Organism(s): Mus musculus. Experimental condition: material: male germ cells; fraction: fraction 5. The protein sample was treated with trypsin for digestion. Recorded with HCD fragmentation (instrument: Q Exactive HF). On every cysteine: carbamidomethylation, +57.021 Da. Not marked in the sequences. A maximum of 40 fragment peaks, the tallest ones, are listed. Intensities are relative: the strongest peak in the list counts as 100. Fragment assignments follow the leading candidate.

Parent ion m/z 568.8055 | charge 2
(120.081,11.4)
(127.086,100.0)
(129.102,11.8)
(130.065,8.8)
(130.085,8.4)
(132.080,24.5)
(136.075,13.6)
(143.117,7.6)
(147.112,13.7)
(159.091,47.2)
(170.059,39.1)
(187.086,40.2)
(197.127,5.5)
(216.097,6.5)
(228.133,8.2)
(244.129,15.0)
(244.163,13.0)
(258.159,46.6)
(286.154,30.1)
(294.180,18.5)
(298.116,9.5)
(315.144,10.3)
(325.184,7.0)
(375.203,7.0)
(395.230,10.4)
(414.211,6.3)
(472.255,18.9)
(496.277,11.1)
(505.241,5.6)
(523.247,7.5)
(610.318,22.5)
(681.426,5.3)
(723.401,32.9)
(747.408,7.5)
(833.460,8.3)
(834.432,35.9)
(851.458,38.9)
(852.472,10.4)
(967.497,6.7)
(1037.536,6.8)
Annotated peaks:
* 120.081 = immonium F
* 129.102 = y1-H2O+
* 130.085 = y1-NH3+
* 147.112 = y1+
* 159.091 = immonium W
* 216.097 = internal-NT
* 228.133 = internal-IN
* 258.159 = a2+
* 286.154 = b2+
* 294.180 = y2+
* 315.144 = internal-WQ
* 395.230 = y3+
* 414.211 = b3+
* 496.277 = y4+
* 610.318 = y5+
* 723.401 = y6+
* 834.432 = y7-NH3+
* 851.458 = y7+
* 1037.536 = y8+
Proposed sequence: VWQINTTFK
Reliability: 99%
Mods: none; Theoretical neutral mass: 1135.6026 Da; Share of listed intensity explained: 51%; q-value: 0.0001